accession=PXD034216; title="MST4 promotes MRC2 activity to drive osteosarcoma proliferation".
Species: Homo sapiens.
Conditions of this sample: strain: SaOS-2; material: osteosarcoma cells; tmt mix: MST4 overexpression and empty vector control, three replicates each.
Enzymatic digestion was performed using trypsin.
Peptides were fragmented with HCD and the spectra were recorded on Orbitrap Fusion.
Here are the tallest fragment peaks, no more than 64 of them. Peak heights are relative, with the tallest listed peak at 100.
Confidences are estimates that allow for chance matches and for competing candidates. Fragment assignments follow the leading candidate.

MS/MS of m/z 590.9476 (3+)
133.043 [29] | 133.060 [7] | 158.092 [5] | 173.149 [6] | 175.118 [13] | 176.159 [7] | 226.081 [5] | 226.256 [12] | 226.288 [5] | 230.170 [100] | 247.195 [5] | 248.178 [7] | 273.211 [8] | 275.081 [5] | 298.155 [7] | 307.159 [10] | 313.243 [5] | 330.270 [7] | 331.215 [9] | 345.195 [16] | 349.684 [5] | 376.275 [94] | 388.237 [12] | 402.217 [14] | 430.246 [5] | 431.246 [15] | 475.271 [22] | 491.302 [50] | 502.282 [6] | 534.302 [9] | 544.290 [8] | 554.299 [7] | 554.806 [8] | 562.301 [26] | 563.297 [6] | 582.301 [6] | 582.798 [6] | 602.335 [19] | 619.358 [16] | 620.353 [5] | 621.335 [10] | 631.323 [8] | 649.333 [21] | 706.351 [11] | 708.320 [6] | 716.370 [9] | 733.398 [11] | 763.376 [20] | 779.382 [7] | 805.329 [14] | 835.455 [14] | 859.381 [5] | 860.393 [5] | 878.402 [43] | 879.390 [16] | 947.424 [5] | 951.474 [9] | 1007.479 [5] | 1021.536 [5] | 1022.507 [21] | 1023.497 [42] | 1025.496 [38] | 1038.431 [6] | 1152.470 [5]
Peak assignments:
C(cam) immonium	133.043
intact tag	230.170
C(+57.02)N internal	275.081
b1	331.215
y1	376.275
b2	388.237
b3	475.271
y2	491.302
a4	534.302
b4-H2O	544.290
b4	562.301
y3-NH3	602.335
y3	619.358
a5	621.335
b5-H2O	631.323
b5	649.333
b6	706.351
y4-NH3	716.370
y4	733.398
b7	763.376
b8-H2O	860.393
b8	878.402
b9	1038.431
b10	1152.470
Plausible peptides: {"(+229.16)-TGSSSGGDC(+57.02)NQDK(+229.16)": 0.99}
Precursor mass error: -2.6 ppm; Explained intensity: 58%; Cleavages seen: 12 of 12; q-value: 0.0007; From protein: Little elongation complex subunit 1 (ICE1, Q9Y2F5); Location: 1809-1821; Neutral mass: 1769.821 Da; Order not shown by the fragments: none